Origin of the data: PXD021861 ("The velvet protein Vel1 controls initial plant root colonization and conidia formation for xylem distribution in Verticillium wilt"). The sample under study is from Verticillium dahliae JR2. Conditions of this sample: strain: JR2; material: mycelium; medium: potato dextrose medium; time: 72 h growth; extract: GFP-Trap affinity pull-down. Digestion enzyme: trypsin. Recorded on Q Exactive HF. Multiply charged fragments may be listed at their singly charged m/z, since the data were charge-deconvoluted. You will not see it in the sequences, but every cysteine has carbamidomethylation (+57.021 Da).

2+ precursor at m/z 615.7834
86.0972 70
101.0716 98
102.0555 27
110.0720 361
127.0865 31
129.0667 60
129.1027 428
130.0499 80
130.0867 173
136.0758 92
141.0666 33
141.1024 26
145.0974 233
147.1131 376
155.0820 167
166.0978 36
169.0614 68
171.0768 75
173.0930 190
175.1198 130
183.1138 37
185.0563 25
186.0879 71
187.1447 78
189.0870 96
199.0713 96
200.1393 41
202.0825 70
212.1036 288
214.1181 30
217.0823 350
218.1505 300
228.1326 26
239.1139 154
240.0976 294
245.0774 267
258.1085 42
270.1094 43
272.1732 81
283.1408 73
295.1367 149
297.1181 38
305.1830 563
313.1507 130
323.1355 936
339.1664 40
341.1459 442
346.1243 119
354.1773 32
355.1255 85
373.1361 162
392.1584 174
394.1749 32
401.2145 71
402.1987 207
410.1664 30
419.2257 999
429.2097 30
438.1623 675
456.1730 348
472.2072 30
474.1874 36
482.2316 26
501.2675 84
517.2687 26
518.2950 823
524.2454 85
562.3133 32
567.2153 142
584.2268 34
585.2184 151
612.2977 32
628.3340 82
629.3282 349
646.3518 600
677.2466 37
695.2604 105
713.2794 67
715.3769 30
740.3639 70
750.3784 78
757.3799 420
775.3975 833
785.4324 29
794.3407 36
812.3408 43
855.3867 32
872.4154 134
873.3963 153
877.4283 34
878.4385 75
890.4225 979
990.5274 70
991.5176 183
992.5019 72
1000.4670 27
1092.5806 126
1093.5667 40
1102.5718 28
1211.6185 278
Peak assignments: 419.23 y4+ | 890.42 y8+ | 323.14 b4-H2O+ | 775.40 y7+ | 518.30 y5+ | 438.16 b5-H2O+ | 646.35 y6+ | 305.18 y3+ | 341.15 b4+ | 129.10 y1-H2O+ | 757.38 y7-H2O+ | 147.11 y1+ | 217.08 int TD | 629.33 y6-NH3+ | 456.17 b5+ | 218.15 y2+ | 240.10 b3+ | 212.10 a3+ | 245.08 int DE | 145.10 int AT-CO | 402.20 y4-NH3+ | 173.09 int AT | 130.09 y1-NH3+ | 155.08 int AT-H2O | 373.14 int DEQ | 873.40 y8-NH3+ | 585.22 b6+ | 872.42 y8-H2O+ | 313.15 a4+ | 346.12 int TDE | 695.26 b7-H2O+ | 101.07 imm Q | 189.09 int TD-CO | 199.07 int TD-H2O | 355.13 int DEQ-H2O | 501.27 y5-NH3+ | 401.21 y4-H2O+ | 202.08 int NS | 169.06 b2+ | 713.28 b7+ | 129.07 int GA | 812.34 b8+ | 258.11 int EQ | 200.14 y2-H2O+ | 794.34 b8-H2O+ | 474.19 int TDEQ | 141.07 a2+ | 429.21 int QVNS | 472.21 int DEQV | 214.12 int VN | 102.06 imm E | 228.13 int QV
Match: (-17.03)-QGATDEQVNSAK - very strong, 99%
Modifications: cyclisation to pyroglutamate on the N-terminus; Molecular formula: C49H79N15O22; Calculated mass: 1229.5524 Da